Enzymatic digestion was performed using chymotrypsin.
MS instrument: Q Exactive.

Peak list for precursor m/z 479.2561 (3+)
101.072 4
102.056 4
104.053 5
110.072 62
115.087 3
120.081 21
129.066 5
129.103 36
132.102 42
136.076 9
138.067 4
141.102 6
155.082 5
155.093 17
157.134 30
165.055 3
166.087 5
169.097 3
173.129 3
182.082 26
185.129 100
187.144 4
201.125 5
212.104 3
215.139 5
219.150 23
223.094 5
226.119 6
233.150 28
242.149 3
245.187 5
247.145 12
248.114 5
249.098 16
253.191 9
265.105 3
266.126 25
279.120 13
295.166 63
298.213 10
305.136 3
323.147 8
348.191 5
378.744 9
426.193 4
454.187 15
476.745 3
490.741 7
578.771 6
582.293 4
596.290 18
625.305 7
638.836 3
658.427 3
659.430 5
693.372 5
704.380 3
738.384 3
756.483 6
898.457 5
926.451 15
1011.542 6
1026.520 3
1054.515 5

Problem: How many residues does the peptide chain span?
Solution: Length: 13 residues.

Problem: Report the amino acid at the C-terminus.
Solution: It is leucine or isoleucine (L/I).

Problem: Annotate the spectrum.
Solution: 132.102 -> y1 +L, 245.187 -> y2 +L, 266.126 -> b2 +HQ, 323.147 -> b3 +G, 454.187 -> b4 +M, 490.741 -> b9 2+, 596.290 -> b11 2+ +PN, 248.114 -> b2-H2O, 249.098 -> b2-NH3, 305.136 -> b3-H2O, 426.193 -> a4, 101.072 -> immonium Q, 102.056 -> immonium E, 104.053 -> immonium M, 110.072 -> immonium H

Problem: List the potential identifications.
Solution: {"HQGMLGERAPNLL": "firm, 99%"}

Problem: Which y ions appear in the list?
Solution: y1 and y2.

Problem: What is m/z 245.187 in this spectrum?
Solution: For m/z 245.187, the assignment is y2: the last 2 residues (LL), charge 1+.

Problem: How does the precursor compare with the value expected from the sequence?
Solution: The computed m/z is 479.2540; the error is therefore +4.4 ppm.